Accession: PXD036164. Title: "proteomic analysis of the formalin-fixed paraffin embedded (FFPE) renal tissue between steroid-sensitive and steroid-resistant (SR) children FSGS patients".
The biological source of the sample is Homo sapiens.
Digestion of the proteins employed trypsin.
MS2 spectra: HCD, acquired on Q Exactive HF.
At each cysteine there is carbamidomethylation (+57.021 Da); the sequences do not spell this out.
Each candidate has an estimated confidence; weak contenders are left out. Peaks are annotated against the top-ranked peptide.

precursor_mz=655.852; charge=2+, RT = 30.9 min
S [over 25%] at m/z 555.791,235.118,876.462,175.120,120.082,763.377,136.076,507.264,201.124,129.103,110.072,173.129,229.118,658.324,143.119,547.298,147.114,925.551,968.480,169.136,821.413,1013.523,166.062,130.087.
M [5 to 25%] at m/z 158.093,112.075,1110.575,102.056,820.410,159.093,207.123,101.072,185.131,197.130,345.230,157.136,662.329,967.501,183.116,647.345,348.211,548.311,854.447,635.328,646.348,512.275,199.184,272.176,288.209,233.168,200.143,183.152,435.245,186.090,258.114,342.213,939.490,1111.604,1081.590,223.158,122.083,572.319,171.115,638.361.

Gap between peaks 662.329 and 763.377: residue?
Peak-to-peak difference 101.048; matches threonine (T), residue mass 101.048.

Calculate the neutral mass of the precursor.
1309.689 Da, where the mass equals 2 times (m/z − 1.00728).

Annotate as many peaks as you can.
175.120 is y1 +R, 547.298 is y4 +VSW, 662.329 is y5 +D, 763.377 is y6 +T, 876.462 is y7 +I, 1013.523 is y8 +H, 507.264 is y8²⁺, 1110.575 is y9 +P, 555.791 is y9²⁺, 201.124 is b2 +SL, 158.093 is y1-NH3, 183.116 is b2-H2O, 173.129 is a2, 110.072 is imm(H), 159.093 is imm(W)

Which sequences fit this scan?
{"SLPHITDVSWR": "secure"}

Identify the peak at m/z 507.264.
The peak at m/z 507.264 is assigned to y8²⁺, which represents the last 8 residues (HITDVSWR), charge 2+.

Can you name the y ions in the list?
y1, y4, y5, y6, y7, y8 and y9.

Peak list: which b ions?
b2.